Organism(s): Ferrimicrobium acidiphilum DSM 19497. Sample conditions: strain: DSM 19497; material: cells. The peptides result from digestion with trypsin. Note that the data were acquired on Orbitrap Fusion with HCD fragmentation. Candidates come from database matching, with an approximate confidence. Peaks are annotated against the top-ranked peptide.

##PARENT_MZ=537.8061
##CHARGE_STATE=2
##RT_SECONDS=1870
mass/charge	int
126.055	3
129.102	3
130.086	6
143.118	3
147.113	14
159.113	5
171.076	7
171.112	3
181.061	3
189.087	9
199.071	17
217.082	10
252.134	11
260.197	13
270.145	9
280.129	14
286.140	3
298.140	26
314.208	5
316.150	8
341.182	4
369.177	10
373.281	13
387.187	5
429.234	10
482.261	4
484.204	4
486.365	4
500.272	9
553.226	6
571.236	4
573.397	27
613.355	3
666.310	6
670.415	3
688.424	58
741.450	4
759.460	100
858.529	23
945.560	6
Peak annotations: 147.11 y1 | 260.20 y2 | 373.28 y3 | 486.37 y4 | 573.40 y5 | 688.42 y6 | 759.46 y7 | 858.53 y8 | 945.56 y9 | 217.08 b2 | 316.15 b3 | 387.19 b4 | 129.10 y1-H2O | 130.09 y1-NH3 | 670.42 y6-H2O | 741.45 y7-H2O | 199.07 b2-H2O | 298.14 b3-H2O | 369.18 b4-H2O | 484.20 b5-H2O | 571.24 b6-H2O | 189.09 a2 | 143.12 int(VA-CO) | 171.11 int(VA) | 286.14 int(VAD) | 314.21 int(SIL) | 429.23 int(DSIL)
Best candidate: ESVADSILIK
Match probability: 99%
Not ruled out: none in contention
Formula: C47H83N11O17; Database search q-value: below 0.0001; Neutral mass: 1073.598 Da